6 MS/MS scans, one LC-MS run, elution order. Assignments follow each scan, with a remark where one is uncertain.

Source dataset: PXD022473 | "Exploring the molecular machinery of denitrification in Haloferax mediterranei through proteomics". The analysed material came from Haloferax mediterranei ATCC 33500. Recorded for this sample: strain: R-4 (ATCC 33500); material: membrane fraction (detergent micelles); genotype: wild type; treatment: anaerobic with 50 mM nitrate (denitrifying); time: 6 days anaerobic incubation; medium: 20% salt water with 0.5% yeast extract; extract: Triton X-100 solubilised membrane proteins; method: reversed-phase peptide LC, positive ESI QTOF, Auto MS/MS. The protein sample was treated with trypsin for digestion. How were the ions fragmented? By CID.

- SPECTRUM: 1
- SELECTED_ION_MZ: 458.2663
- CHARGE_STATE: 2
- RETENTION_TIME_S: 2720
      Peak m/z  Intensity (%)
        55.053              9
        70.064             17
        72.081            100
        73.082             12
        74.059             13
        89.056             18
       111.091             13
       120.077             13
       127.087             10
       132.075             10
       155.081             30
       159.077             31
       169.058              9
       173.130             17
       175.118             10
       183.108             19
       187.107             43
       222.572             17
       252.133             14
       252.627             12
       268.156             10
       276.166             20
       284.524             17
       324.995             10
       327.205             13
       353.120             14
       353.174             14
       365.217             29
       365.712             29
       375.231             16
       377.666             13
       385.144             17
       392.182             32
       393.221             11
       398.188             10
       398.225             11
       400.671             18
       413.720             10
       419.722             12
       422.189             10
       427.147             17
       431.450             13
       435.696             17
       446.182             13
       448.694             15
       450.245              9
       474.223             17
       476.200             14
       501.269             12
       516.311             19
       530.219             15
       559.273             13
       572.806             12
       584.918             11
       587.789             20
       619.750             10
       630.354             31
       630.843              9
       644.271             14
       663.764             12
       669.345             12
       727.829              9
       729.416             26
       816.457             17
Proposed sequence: VSVNLEVR [0.98]
Precursor error: -0.5 ppm
What each peak is: 72.08 (immonium V), 175.12 (y1+), 187.11 (b2+), 365.22 (y6++), 516.31 (y4+), 630.35 (y5+), 729.42 (y6+), 816.46 (y7+)

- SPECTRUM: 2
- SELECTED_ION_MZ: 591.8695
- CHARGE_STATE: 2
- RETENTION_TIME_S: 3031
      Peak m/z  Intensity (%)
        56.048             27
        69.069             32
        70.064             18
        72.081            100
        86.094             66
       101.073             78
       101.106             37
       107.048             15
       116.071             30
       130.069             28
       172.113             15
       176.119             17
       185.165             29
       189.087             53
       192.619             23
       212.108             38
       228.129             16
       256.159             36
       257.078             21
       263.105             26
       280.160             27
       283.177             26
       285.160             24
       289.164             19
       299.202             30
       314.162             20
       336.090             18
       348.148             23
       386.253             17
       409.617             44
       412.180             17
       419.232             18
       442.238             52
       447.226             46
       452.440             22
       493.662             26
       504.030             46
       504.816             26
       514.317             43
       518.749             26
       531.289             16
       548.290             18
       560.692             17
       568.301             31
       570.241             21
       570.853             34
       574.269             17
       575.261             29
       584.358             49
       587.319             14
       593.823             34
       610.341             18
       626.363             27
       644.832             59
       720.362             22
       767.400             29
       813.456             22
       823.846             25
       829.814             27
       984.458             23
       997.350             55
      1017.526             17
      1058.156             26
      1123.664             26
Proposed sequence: RQVLEAVIVR [0.60]; or another sequence or form [0.40]
What each peak is: 72.08 (immonium V), 86.09 (immonium L/I), 504.82 (b9++), 626.36 (b5+)

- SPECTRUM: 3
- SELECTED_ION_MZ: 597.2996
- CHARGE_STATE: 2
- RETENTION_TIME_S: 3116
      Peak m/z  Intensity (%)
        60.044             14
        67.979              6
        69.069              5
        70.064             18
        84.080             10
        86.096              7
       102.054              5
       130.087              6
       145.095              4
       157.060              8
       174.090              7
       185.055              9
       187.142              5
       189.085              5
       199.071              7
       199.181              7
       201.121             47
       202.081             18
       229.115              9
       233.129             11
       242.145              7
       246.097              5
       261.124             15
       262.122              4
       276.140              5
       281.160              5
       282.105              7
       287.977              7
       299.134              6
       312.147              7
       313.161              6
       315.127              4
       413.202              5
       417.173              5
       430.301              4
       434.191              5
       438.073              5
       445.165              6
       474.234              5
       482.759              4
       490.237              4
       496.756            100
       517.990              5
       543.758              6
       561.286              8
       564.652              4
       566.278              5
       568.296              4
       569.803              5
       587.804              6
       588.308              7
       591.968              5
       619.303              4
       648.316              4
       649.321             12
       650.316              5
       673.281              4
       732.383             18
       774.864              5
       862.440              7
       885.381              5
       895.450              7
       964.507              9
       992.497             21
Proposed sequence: SNPYLDITDR [0.85]; or another sequence or form [0.15]
Precursor error: +10.2 ppm
What each peak is: 60.04 (a1+), 70.06 (immonium P), 86.10 (immonium L/I), 174.09 (a2+), 185.06 (b2-NH3+), 202.08 (b2+), 233.13 (internal PY-CO), 261.12 (internal PY), 282.11 (b3-NH3+), 299.13 (b3+), 445.17 (b4-NH3+), 496.76 (y8++), 619.30 (y5+), 673.28 (b6-NH3+), 732.38 (y6+), 895.45 (y7+), 992.50 (y8+)

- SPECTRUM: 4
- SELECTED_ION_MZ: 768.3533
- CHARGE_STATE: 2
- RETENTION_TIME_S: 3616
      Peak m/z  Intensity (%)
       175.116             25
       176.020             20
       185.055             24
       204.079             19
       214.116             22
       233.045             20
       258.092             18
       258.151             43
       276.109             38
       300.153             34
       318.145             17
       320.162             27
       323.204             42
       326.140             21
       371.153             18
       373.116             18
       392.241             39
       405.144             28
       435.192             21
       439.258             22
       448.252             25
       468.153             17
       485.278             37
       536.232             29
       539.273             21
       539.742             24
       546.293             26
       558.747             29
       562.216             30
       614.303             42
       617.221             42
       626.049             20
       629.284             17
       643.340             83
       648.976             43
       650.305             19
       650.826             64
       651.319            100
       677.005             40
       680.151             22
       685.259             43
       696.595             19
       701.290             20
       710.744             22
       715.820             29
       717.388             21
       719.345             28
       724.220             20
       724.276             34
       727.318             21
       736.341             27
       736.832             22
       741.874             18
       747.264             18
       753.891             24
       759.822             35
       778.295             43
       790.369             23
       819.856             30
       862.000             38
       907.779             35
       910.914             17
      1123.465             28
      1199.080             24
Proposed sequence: LGEISMDM(ox)PELER [0.85]; or LGEISM(ox)DMPELER [0.05]
The doubt is over which residue is modified.
Precursor error: -5.7 ppm
What each peak is (best match): 175.12 (y1+), 300.15 (b3+), 546.29 (y4+), 643.34 (y5+), 790.37 (y6+), 1123.47 (y9+)

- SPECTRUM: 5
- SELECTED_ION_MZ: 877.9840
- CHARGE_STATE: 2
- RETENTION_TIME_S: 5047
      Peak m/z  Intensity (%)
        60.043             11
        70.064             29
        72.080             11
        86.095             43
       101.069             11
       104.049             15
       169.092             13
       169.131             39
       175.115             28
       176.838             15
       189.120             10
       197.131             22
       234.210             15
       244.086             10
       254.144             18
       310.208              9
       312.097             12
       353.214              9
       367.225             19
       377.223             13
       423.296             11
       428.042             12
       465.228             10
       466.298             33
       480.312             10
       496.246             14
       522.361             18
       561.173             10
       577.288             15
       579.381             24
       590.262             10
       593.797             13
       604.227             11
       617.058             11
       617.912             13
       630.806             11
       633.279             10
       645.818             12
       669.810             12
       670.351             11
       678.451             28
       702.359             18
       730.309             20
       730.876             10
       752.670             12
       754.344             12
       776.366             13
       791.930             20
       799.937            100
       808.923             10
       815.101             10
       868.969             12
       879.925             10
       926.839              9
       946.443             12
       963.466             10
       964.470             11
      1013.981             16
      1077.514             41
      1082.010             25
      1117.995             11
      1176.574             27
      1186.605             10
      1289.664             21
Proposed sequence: GVPVLLVNGDTLSVTDR [0.90]
Precursor error: -2.3 ppm
What each peak is: 60.04 (immonium S), 70.06 (immonium P), 72.08 (immonium V), 86.10 (immonium L/I), 175.12 (y1+), 254.14 (b3+), 310.21 (internal PVL), 353.21 (b4+), 466.30 (b5+), 522.36 (internal PVLLV), 577.29 (y5+), 579.38 (b6+), 678.45 (b7+), 799.94 (y15++), 868.97 (p-H2O++), 946.44 (y9-NH3+), 963.47 (y9+), 964.47 (y9+ 13C), 1077.51 (y10+), 1176.57 (y11+), 1289.66 (y12+)

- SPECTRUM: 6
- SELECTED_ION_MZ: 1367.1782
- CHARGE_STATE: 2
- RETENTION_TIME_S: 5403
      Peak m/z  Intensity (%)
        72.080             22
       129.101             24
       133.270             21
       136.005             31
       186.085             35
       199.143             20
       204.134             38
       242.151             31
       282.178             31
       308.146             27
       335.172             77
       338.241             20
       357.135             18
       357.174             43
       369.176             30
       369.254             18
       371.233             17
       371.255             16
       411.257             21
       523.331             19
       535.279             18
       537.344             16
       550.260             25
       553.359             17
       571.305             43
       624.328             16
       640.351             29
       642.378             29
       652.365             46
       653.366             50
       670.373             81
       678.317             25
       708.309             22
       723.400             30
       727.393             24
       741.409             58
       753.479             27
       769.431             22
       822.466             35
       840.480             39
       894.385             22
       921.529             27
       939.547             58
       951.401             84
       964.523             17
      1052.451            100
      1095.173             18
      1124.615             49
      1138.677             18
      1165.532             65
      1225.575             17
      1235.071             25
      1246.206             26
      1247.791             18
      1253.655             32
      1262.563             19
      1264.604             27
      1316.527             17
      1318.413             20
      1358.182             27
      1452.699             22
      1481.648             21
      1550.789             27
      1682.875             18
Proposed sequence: VLAGETVAVVNAEDTVITGSEEDVMGK [0.99]
Precursor error: -0.3 ppm
What each peak is: 72.08 (immonium V), 129.10 (y1-H2O+), 186.09 (internal NA), 199.14 (internal VV), 204.13 (y2+), 335.17 (y3+), 571.31 (b6+), 642.38 (a7+), 652.37 (b7-H2O+), 670.37 (b7+), 678.32 (y6+), 723.40 (b8-H2O+), 741.41 (b8+), 822.47 (b9-H2O+), 840.48 (b9+), 894.39 (y8+), 921.53 (b10-H2O+), 939.55 (b10+), 951.40 (y9+), 1052.45 (y10+), 1124.62 (b12+), 1165.53 (y11+), 1225.58 (y24++), 1253.66 (b13+), 1264.60 (y12+), 1452.70 (b15-NH3+), 1550.79 (b16-H2O+)